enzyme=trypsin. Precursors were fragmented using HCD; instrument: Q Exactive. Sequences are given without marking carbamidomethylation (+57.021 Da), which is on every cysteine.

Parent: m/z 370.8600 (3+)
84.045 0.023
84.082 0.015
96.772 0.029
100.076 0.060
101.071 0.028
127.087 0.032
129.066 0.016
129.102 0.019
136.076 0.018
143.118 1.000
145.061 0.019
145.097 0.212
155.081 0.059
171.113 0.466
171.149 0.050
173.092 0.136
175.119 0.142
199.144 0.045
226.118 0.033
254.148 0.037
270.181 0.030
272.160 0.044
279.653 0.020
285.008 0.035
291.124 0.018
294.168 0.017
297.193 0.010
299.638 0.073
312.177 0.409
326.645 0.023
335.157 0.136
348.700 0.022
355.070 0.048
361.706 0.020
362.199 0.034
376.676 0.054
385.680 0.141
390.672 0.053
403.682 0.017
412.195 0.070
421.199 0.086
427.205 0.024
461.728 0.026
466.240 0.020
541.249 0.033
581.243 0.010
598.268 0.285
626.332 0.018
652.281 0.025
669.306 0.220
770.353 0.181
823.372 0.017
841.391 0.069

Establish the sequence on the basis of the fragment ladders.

Taking the precursor at m/z 370.8600 with its charge of 3+, we get a neutral mass of 1109.558 Da.

y ladder (C-terminus first), start = water + proton (19.018):
y1 175.119: +156.101 = R
y2 312.177: +137.058 = H
y3 427.205: +115.028 = D
y4 541.249: +114.044 = N
y5 598.268: +57.019 = G
y6 669.306: +71.038 = A
y7 770.353: +101.047 = T
y8 841.391: +71.038 = A
Last y ion to whole peptide (MH+): 269.17 = a mass that would fit L/I + R

b series from the N-terminal end, starting value H+ (1.007):
b2 171.113: +170.106 = a mass that would fit A + V, or G + L/I
b3 270.181: +99.068 = V

Combined: [gap 170.106]VATAGNDHR. These steps give only the mass of each gap.

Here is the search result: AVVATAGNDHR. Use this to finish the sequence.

170.106 Da is AV, whose residues add up to 170.106.
Whole peptide: calculated 1109.558 Da, measured 1109.558.

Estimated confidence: 99%
Annotated peaks: {"101.071": "internal-AG-CO", "129.066": "internal-AG", "143.118": "a2", "145.097": "internal-AT-CO", "155.081": "internal-AT-H2O", "171.113": "b2", "171.149": "internal-VV-CO", "173.092": "internal-AT", "175.119": "y1", "199.144": "internal-VV", "254.148": "internal-VAT-H2O", "270.181": "b3", "272.160": "internal-VAT", "291.124": "y5-NH3^2", "294.168": "y2-H2O", "299.638": "y5^2", "312.177": "y2", "326.645": "y6-NH3^2", "335.157": "y6^2", "376.676": "y7-H2O^2", "385.680": "y7^2", "412.195": "y8-H2O^2", "421.199": "y8^2", "427.205": "y3", "461.728": "y9-H2O^2", "541.249": "y4", "581.243": "y5-NH3", "598.268": "y5", "652.281": "y6-NH3", "669.306": "y6", "770.353": "y7", "823.372": "y8-H2O", "841.391": "y8"}